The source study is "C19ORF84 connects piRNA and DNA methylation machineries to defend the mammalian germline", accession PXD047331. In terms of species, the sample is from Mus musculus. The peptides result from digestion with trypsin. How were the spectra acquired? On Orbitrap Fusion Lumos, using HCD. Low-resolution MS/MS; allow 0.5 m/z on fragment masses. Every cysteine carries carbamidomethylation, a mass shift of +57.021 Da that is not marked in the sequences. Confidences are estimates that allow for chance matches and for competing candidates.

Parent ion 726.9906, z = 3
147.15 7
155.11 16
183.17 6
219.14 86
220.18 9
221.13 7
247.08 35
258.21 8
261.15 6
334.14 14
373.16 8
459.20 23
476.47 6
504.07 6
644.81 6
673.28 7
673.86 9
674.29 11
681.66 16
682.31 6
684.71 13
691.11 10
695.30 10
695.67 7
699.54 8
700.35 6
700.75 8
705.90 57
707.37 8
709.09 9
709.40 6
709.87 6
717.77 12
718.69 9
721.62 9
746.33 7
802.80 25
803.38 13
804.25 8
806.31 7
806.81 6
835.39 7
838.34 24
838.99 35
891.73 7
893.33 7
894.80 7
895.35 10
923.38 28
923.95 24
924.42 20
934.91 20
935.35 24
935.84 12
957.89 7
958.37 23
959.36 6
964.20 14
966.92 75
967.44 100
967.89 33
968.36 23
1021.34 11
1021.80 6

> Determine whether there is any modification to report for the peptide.
Yes, the peptide has oxidation on M1 and oxidation on M16.

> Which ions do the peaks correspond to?
219.14	a_2
966.92	y_18++
247.08	b_2
923.38	y_17++
802.80	y_14++
838.34	y_15++
459.20	y_4
334.14	b_3
695.30	y_12++
895.35	y_16++
373.16	b_4-H2O
707.37	y_6
835.39	y_7
957.89	y_18-H2O++
147.15	y_1
504.07	b_5
261.15	y_2

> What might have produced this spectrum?
M(+15.99)VSGLANTADACHQTM(+15.99)PTNK
Probability correct: 0.99

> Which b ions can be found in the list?
b2, b3 and b5.

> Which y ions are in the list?
y1, y2, y4, y6, y7, y12, y14, y15, y16, y17 and y18.